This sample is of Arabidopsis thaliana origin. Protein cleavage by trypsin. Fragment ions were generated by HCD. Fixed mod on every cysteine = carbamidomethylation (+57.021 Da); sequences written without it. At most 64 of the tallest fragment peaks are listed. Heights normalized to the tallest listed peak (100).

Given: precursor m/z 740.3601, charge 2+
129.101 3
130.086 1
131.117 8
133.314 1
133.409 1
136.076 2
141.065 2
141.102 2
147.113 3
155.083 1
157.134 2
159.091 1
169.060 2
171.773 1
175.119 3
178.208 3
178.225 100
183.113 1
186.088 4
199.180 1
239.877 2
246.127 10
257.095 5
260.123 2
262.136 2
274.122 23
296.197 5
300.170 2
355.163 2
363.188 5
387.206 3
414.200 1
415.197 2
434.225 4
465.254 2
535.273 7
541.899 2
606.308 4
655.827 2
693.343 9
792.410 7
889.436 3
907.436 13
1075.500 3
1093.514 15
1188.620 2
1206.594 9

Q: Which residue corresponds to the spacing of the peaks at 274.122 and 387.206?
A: A residue mass of 113.084, that of leucine or isoleucine (L/I), matches the observed gap of 113.084.

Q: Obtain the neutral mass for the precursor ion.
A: 1478.706 Da, calculated as (m/z − 1.00728) × 2.

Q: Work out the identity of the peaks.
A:
  147.113 y(1) +K
  262.136 y(2) +D
  363.188 y(3) +T
  434.225 y(4) +A
  535.273 y(5) +T
  606.308 y(6) +A
  693.343 y(7) +S
  792.410 y(8) +V
  907.436 y(9) +D
  1093.514 y(10) +W
  1206.594 y(11) +L
  274.122 b(2) +IC
  387.206 b(3) +L
  129.101 y(1)-H2O
  130.086 y(1)-NH3
  1075.500 y(10)-H2O
  246.127 a(2)
  260.123 SAT internal
  300.170 LW internal
  415.197 LWD internal
  159.091 imm. W

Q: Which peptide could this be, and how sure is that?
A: ICLWDVSATATDK (0.99)

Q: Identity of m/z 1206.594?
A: What appears at m/z 1206.594 is y(11), namely the last 11 residues (LWDVSATATDK), charge 1+.

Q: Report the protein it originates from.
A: WD-40 repeat-containing protein MSI3 (MSI3, O22469), residues 194 to 206; number of other genes with the same peptide: 4.